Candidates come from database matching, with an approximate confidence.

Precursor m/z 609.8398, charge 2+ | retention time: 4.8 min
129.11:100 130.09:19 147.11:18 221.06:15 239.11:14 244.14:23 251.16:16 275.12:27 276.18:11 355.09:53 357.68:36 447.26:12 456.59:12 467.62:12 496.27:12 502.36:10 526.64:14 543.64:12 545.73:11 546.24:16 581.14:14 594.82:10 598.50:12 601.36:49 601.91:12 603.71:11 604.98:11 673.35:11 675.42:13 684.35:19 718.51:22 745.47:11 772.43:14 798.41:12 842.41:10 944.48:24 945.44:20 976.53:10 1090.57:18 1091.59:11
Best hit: KGSEVTGIGDKK [0.99]
Molecular formula: C51H91N15O19 | Precursor mass error: +2.9 ppm | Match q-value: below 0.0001 | Organism: Nitrosopumilus maritimus | Measured neutral mass: 1217.665 Da | Residues whose order the peaks leave open: G2-V5, T6-I8, G9-D10
Fragment ions: y1-H2O 129.11; y1 147.11; y2 275.12; y4 447.26; y11²⁺ 545.73; y7 718.51; b8 772.43; b10 944.48; y11 1090.57; y11 13C 1091.59

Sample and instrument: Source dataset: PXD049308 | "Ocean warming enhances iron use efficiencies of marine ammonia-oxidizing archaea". Source species: Nitrosopumilus maritimus SCM1. The sample: strain: SCM1; material: whole cells; medium: trace metal clean medium with 1 mM ammonia. Protease used: trypsin. Spectra were acquired on Orbitrap Fusion. Fragment masses are of low resolution, good to about 0.5 m/z.